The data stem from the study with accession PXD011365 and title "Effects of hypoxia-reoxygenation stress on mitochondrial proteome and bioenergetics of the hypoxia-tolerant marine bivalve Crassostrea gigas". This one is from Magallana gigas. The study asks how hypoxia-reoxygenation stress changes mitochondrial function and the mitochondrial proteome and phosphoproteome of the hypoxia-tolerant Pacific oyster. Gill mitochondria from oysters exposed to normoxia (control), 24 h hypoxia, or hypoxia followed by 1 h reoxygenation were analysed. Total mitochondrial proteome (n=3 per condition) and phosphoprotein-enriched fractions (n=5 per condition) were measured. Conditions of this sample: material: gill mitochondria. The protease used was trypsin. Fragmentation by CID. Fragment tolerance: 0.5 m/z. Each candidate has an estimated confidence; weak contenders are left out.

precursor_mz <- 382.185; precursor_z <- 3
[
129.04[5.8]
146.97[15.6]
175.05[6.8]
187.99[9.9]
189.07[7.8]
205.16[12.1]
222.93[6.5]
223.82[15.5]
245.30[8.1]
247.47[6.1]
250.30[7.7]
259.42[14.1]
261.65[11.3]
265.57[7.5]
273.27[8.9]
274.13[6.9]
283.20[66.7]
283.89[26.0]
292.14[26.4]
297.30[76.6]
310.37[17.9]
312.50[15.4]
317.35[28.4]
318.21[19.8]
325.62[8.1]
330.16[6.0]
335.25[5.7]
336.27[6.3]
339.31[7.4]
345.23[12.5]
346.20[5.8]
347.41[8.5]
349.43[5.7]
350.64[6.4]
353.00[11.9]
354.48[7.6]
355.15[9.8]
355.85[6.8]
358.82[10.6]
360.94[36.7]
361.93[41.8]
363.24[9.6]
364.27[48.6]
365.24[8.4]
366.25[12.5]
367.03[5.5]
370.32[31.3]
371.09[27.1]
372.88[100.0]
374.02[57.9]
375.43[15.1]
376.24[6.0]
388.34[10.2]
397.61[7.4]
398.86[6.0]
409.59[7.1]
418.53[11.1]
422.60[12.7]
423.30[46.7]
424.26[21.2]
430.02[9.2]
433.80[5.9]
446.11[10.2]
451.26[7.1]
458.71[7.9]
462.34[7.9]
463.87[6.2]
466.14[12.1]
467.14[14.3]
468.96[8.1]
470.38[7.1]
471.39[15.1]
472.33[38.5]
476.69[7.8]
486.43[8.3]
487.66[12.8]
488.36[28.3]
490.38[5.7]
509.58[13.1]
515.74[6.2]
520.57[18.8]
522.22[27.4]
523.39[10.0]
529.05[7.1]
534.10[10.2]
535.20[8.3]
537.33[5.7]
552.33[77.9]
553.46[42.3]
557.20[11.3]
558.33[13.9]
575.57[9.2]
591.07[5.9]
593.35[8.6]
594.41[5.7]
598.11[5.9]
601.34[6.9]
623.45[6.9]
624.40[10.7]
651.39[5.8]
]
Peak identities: y3 +IYK (423.30); y4 +E (552.33); y5 +A (623.45); y7++ +MM[Oxidation] (451.26); b4 (522.22); b4++ (261.65); b5 +A (593.35); b5++ (297.30); b6++ +E (361.93); b4 M+1 (523.39)
Suggested sequence: DKMM[Oxidation]AEIYK (50%); alternatively DKM[Oxidation]MAEIYK (45%)
Precursor neutral mass: 1143.533 Da